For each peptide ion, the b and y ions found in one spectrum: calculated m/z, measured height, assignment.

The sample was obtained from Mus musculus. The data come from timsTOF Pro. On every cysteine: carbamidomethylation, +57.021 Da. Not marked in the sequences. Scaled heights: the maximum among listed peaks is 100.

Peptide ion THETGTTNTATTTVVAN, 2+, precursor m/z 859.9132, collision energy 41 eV
```text
x:303.166 | relInt:46.0 | annotation:y3
x:368.156 | relInt:41.6 | annotation:b3
x:402.235 | relInt:30.7 | annotation:y4
x:469.204 | relInt:97.8 | annotation:b4
x:503.282 | relInt:31.4 | annotation:y5
x:526.226 | relInt:38.7 | annotation:b5
x:604.330 | relInt:29.9 | annotation:y6
x:627.273 | relInt:46.7 | annotation:b6
x:705.378 | relInt:59.9 | annotation:y7
x:728.321 | relInt:61.3 | annotation:b7
x:842.364 | relInt:100.0 | annotation:b8
x:877.463 | relInt:48.9 | annotation:y9
x:943.412 | relInt:29.9 | annotation:b9
x:1014.449 | relInt:30.7 | annotation:b10
```

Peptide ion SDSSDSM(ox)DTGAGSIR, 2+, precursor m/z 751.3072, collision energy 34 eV
```text
x:377.130 | relInt:55.1 | annotation:b4
x:432.257 | relInt:100.0 | annotation:y4
x:492.157 | relInt:49.5 | annotation:b5
x:503.294 | relInt:22.4 | annotation:y5
x:560.315 | relInt:73.8 | annotation:y6
x:579.189 | relInt:62.6 | annotation:b6
x:661.363 | relInt:49.5 | annotation:y7
x:726.225 | relInt:49.5 | annotation:b7
x:776.390 | relInt:67.3 | annotation:y8
x:841.252 | relInt:22.4 | annotation:b8
x:923.425 | relInt:43.0 | annotation:y9
x:942.299 | relInt:57.0 | annotation:b9
x:1010.457 | relInt:75.7 | annotation:y10
x:1070.358 | relInt:41.1 | annotation:b11
```

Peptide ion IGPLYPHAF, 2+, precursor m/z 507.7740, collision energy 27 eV
```text
x:374.182 | relInt:31.2 | annotation:y3
x:471.235 | relInt:100.0 | annotation:y4
x:634.298 | relInt:94.8 | annotation:y5
x:747.382 | relInt:32.3 | annotation:y6
x:778.425 | relInt:56.2 | annotation:b7
x:844.435 | relInt:69.8 | annotation:y7
x:901.457 | relInt:69.8 | annotation:y8
```

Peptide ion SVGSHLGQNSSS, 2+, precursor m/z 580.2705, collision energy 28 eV
```text
x:394.157 | relInt:47.4 | annotation:y4
x:468.220 | relInt:64.9 | annotation:b5
x:522.215 | relInt:56.2 | annotation:y5
x:579.237 | relInt:82.5 | annotation:y6
x:581.304 | relInt:80.7 | annotation:b6
x:638.326 | relInt:36.0 | annotation:b7
x:692.321 | relInt:41.2 | annotation:y7
x:766.384 | relInt:32.4 | annotation:b8
x:880.427 | relInt:55.3 | annotation:b9
x:967.459 | relInt:56.2 | annotation:b10
x:973.433 | relInt:100.0 | annotation:y10
x:1054.491 | relInt:47.4 | annotation:b11
x:1072.502 | relInt:45.6 | annotation:y11
```

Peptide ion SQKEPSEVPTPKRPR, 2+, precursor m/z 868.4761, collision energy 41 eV
```text
x:653.421 | relInt:98.3 | annotation:y5
x:657.320 | relInt:100.0 | annotation:b6
x:851.521 | relInt:85.0 | annotation:y7
x:885.431 | relInt:76.7 | annotation:b8
x:950.589 | relInt:46.7 | annotation:y8
```

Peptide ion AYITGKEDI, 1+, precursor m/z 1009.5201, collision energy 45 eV
```text
x:449.239 | relInt:93.6 | annotation:b4
x:504.266 | relInt:74.4 | annotation:y4
x:506.261 | relInt:24.4 | annotation:b5
x:561.288 | relInt:100.0 | annotation:y5
x:634.356 | relInt:56.4 | annotation:b6
x:662.336 | relInt:26.9 | annotation:y6
x:763.398 | relInt:26.9 | annotation:b7
x:878.425 | relInt:43.6 | annotation:b8
```

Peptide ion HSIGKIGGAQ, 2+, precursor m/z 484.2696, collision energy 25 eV
```text
x:332.156 | relInt:89.7 | annotation:y4
x:338.182 | relInt:83.3 | annotation:b3
x:395.204 | relInt:89.7 | annotation:b4
x:445.241 | relInt:96.1 | annotation:y5
x:523.299 | relInt:14.1 | annotation:b5
x:573.336 | relInt:51.3 | annotation:y6
x:630.357 | relInt:82.0 | annotation:y7
x:636.383 | relInt:56.4 | annotation:b6
x:743.441 | relInt:82.0 | annotation:y8
x:750.426 | relInt:91.0 | annotation:b8
x:821.463 | relInt:61.5 | annotation:b9
x:830.473 | relInt:100.0 | annotation:y9
```

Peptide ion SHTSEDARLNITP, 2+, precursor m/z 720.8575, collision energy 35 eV
```text
x:326.146 | relInt:100.0 | annotation:b3
x:413.178 | relInt:55.5 | annotation:b4
x:542.221 | relInt:53.9 | annotation:b5
x:657.247 | relInt:64.8 | annotation:b6
x:713.430 | relInt:38.3 | annotation:y6
x:784.468 | relInt:36.7 | annotation:y7
x:884.386 | relInt:28.1 | annotation:b8
x:899.495 | relInt:31.2 | annotation:y8
x:997.470 | relInt:18.8 | annotation:b9
x:1028.537 | relInt:46.9 | annotation:y9
```

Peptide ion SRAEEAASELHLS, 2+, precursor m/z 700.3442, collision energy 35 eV
```text
x:356.193 | relInt:77.1 | annotation:y3
x:598.320 | relInt:100.0 | annotation:y5
x:644.300 | relInt:62.6 | annotation:b6
x:685.352 | relInt:22.9 | annotation:y6
x:802.369 | relInt:92.8 | annotation:b8
x:827.426 | relInt:60.3 | annotation:y8
x:931.412 | relInt:30.1 | annotation:b9
x:956.468 | relInt:10.8 | annotation:y9
x:1044.496 | relInt:66.3 | annotation:b10
```

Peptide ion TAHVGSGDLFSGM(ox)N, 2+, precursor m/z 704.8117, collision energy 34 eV
```text
x:310.151 | relInt:88.7 | annotation:b3
x:337.118 | relInt:87.0 | annotation:y3
x:409.219 | relInt:46.1 | annotation:b4
x:424.150 | relInt:100.0 | annotation:y4
x:553.273 | relInt:35.6 | annotation:b6
x:571.218 | relInt:39.1 | annotation:y5
x:610.294 | relInt:41.7 | annotation:b7
x:725.321 | relInt:64.4 | annotation:b8
x:799.329 | relInt:45.2 | annotation:y7
x:838.405 | relInt:69.6 | annotation:b9
x:985.474 | relInt:24.4 | annotation:b10
x:1000.404 | relInt:36.5 | annotation:y10
x:1072.506 | relInt:40.9 | annotation:b11
x:1099.472 | relInt:47.8 | annotation:y11
```

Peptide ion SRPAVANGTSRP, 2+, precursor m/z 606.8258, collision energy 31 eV
```text
x:511.299 | relInt:48.7 | annotation:b5
x:582.336 | relInt:100.0 | annotation:b6
x:696.379 | relInt:64.1 | annotation:b7
x:753.400 | relInt:78.2 | annotation:b8
x:854.448 | relInt:59.0 | annotation:b9
x:969.511 | relInt:78.2 | annotation:y10
```